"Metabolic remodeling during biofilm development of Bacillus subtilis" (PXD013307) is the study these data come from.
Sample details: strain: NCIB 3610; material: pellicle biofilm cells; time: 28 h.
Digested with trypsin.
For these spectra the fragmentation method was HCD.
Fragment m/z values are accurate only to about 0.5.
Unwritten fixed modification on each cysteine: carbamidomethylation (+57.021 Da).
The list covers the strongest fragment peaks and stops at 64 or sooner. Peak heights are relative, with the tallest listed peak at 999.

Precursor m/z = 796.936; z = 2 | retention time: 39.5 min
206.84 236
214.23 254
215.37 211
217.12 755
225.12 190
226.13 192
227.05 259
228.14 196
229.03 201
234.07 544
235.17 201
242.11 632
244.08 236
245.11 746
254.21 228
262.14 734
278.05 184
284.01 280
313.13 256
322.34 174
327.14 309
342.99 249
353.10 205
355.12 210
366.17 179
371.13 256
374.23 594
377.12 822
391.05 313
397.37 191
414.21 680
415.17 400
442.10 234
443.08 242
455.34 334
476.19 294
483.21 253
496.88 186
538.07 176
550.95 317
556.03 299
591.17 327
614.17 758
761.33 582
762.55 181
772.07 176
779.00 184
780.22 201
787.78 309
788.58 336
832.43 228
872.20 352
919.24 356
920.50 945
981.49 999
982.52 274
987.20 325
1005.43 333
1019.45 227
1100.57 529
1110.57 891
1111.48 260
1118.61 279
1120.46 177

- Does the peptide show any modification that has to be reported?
  No modifications to list.

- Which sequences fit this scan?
  KIAGLEGYGLSISER
Probability: 0.98
Alternatives: none found

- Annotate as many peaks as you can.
  391.05: y3; 591.17: y5; 761.33: y7; 981.49: y9; 1110.57: y10; 556.03: y10++; 242.11: b2; 313.13: b3; 483.21: b5; 832.43: b8; 225.12: b2-NH3; 353.10: b4-NH3; 214.23: a2; 787.78: p-H2O++; 982.52: y9 13C; 1111.48: y10 13C

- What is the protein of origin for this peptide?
  Riboflavin biosynthesis protein RibBA (ribBA, P17620), residues 356 to 370.

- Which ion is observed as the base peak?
  Ion y9 is the peak at m/z 981.49: the last 9 residues (GYGLSISER), charge 1+.